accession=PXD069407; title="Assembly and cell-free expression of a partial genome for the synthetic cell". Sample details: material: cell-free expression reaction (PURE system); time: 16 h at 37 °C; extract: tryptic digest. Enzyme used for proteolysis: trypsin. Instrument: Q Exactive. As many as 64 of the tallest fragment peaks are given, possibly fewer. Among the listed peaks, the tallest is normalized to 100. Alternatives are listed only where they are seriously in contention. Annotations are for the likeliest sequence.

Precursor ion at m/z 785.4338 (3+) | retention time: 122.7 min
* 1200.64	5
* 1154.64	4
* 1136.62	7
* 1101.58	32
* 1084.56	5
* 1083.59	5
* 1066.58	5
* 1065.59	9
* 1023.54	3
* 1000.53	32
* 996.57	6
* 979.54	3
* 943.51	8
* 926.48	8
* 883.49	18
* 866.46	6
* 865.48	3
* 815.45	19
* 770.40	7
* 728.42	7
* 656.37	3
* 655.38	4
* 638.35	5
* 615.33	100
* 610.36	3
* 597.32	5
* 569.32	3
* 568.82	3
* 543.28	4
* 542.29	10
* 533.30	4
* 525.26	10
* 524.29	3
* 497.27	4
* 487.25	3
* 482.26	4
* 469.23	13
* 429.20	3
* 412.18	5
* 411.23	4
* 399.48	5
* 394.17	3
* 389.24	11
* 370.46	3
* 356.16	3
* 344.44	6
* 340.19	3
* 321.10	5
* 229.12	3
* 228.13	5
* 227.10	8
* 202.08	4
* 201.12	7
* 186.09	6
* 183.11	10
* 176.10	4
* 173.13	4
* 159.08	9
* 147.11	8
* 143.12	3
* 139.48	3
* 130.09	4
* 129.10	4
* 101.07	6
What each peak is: 101.07 (a2+), 129.10 (y1-H2O+), 130.09 (y1-NH3+), 147.11 (y1+), 159.08 (int SA), 173.13 (int LS-CO), 183.11 (int LS-H2O), 186.09 (int GQ), 201.12 (int LS), 202.08 (int SN), 227.10 (int PE), 228.13 (b3+), 229.12 (int LD), 340.19 (int IPE), 389.24 (y3+), 412.18 (b5-NH3+), 469.23 (int PELE), 525.26 (b6-NH3+), 542.29 (b6+), 597.32 (y5-H2O+), 615.33 (y5+), 638.35 (b7-NH3+), 655.38 (b7+), 728.42 (y6+), 770.40 (b8+), 815.45 (y7+), 865.48 (b9-H2O+), 866.46 (b9-NH3+), 883.49 (b9+), 926.48 (y8-NH3+), 943.51 (y8+), 979.54 (b10-NH3+), 996.57 (b10+), 1000.53 (y9+), 1065.59 (b11-H2O+), 1066.58 (b11-NH3+), 1101.58 (y10+), 1136.62 (b12-H2O+), 1154.64 (b12+), 1200.64 (y11+)
Best hit: AGVSNLLDILSAVTGQSIPELEK [0.99]
Calculated mass: 2353.2741 Da
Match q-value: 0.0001
From protein: Tryptophan--tRNA ligase (trpS, P67589)
Location: 241-263
Precursor neutral mass: 2353.280 Da
Order not shown by the fragments: A1-V3, S4-L6, S11-A12, P19-E20, L21-E22